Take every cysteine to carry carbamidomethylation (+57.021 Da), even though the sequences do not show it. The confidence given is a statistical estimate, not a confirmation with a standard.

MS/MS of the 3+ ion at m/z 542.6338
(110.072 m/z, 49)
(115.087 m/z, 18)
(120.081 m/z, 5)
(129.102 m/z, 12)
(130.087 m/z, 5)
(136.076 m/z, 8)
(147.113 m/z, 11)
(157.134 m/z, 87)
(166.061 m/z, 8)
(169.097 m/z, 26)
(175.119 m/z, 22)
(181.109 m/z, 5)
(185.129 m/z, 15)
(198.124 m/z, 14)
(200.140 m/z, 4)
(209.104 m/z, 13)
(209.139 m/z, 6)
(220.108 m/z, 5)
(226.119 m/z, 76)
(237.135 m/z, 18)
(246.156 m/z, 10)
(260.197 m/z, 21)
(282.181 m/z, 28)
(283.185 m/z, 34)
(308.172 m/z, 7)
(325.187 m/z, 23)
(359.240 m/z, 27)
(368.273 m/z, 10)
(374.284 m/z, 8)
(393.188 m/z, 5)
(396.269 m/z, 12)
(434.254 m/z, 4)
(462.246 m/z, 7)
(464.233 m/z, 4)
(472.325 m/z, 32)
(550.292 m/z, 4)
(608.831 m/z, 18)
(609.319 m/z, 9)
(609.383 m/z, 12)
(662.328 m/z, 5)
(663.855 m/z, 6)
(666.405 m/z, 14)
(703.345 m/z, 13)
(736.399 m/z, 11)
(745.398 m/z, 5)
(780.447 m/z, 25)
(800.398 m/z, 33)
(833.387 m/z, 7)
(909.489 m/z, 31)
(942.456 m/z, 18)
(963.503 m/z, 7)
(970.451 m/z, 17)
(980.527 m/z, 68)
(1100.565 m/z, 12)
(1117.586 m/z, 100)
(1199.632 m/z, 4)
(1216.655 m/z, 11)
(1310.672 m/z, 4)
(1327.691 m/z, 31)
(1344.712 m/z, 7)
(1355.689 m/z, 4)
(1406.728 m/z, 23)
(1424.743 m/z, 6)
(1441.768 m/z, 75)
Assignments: 110.07 [immonium H], 157.13 [a2], 175.12 [y1], 181.11 [internal HA-CO], 185.13 [b2], 198.12 [internal PQ-CO], 209.10 [internal HA], 209.14 [internal VH-CO], 226.12 [internal PQ], 237.14 [internal VH], 246.16 [y2], 282.18 [b3], 308.17 [internal VHA], 325.19 [internal PQV], 359.24 [y3], 462.25 [internal PQVH], 472.33 [y4], 550.29 [y10-H2O++], 608.83 [y11++], 609.38 [y5], 662.33 [internal PQVHAE], 663.86 [y12-H2O++], 666.41 [y6], 780.45 [y7], 909.49 [y8], 963.50 [y9-NH3], 980.53 [y9], 1100.57 [y10-NH3], 1117.59 [y10], 1199.63 [y11-NH3], 1216.66 [y11], 1327.69 [y12-NH3], 1344.71 [y12], 1424.74 [y13-NH3], 1441.77 [y13]
Candidate sequences: {"ALPQVHAENGHIIAR": "99%"}
Share of listed intensity explained: 72%
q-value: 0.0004
Residues the ladder does not order: A1-L2

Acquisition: Species in the dataset: Spodoptera frugiperda and Trichoplusia ni. Conditions of this sample: strain: Sf21; material: cells; extract: tryptic peptides, high pH reversed-phase prefractionated; method: MaxQuant Andromeda peak list, HCD FTMS. The enzyme used for digestion was trypsin. Fragment peaks have been charge-reduced to 1+ wherever their charge could be determined.